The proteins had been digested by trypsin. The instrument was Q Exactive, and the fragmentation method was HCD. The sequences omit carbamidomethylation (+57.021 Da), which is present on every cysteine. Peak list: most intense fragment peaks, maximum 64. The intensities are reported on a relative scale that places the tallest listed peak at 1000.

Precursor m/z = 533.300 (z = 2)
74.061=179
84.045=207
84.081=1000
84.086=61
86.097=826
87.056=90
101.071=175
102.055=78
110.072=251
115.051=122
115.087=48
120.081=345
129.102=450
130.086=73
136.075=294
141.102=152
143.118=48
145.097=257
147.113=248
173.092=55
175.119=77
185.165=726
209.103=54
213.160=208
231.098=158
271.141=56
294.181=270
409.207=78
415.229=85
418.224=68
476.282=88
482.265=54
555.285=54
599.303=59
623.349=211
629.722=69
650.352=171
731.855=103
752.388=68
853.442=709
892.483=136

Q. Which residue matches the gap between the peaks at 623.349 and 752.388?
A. Observed difference: 129.039. Matching residue: glutamate (E). Residue mass: 129.043.

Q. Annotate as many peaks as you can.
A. [(147.113, "y1"), (476.282, "y3"), (623.349, "y4"), (752.388, "y5"), (853.442, "y6"), (213.160, "b2"), (129.102, "y1-H2O"), (130.086, "y1-NH3"), (418.224, "y6-H2O++"), (185.165, "a2"), (231.098, "internal TE"), (74.061, "Imm-T"), (84.045, "Imm-E-H2O"), (84.081, "Imm-K-NH3"), (86.097, "Imm-L/I"), (102.055, "Imm-E"), (120.081, "Imm-F")]

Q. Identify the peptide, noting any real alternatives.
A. LVTEFSK(+114.04)K (confidence 0.99)

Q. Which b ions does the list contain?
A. b2.